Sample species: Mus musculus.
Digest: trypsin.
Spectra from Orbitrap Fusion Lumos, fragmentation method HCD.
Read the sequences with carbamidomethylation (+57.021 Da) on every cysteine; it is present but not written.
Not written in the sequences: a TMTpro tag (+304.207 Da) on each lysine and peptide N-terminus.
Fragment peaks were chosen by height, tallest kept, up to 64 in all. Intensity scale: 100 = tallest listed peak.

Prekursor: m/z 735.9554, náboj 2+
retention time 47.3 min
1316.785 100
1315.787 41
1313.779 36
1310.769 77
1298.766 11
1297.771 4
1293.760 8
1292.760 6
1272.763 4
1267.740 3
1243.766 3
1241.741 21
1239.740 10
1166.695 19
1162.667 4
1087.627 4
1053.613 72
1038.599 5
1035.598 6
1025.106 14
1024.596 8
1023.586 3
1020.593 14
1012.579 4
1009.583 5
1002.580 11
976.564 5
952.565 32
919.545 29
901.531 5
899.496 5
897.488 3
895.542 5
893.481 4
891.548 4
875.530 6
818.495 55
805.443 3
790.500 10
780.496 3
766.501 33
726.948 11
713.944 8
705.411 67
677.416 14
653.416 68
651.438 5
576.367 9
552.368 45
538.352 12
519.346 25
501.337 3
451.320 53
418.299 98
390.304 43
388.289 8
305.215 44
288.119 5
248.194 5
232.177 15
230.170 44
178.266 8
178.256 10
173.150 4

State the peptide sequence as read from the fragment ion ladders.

The neutral mass is 1469.896 Da for the 2+ precursor at m/z 735.9554.

y ladder (C-terminus first), start = water + proton (19.018):
y1 451.320: +432.302 = K(+304.21)
y2 552.368: +101.048 = T
y3 653.416: +101.048 = T
y4 766.501: +113.085 = L/I
y5 895.542: +129.041 = E
y6 952.565: +57.023 = G
y7 1053.613: +101.048 = T
From the last y ion up to MH+: 417.29 = L/I with the terminal +304.21

b series from the N-terminal end, starting value H+ (1.007):
b1 418.299: +417.292 = L/I with the terminal +304.21
b2 519.346: +101.047 = T
b3 576.367: +57.021 = G
b4 705.411: +129.044 = E
b5 818.495: +113.084 = L/I
b6 919.545: +101.050 = T
b7 1020.593: +101.048 = T
Remainder from the last b ion to MH+ minus water: 432.30 = K(+304.21)

The matching sequence is ITGEITTK, which has a calculated mass of 1469.895 Da. The steps do not tell L from I, so the letters chosen there are not shown by the ladders.

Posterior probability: 0.99
Annotation:
m/z 418.30: b1
m/z 1053.61: y7
m/z 653.42: y3
m/z 705.41: b4
m/z 818.50: b5
m/z 451.32: y1
m/z 552.37: y2
m/z 305.22: whole tag
m/z 390.30: a1
m/z 766.50: y4
m/z 952.57: y6
m/z 919.55: b6
m/z 519.35: b2
m/z 1020.59: b7
m/z 677.42: a4
m/z 1002.58: b7-H2O
m/z 726.95: p-H2O²⁺
m/z 790.50: a5
m/z 576.37: b3
m/z 1035.60: y7-H2O
m/z 288.12: int(TGE)
m/z 901.53: b6-H2O
m/z 895.54: y5
m/z 891.55: a6
m/z 501.34: b2-H2O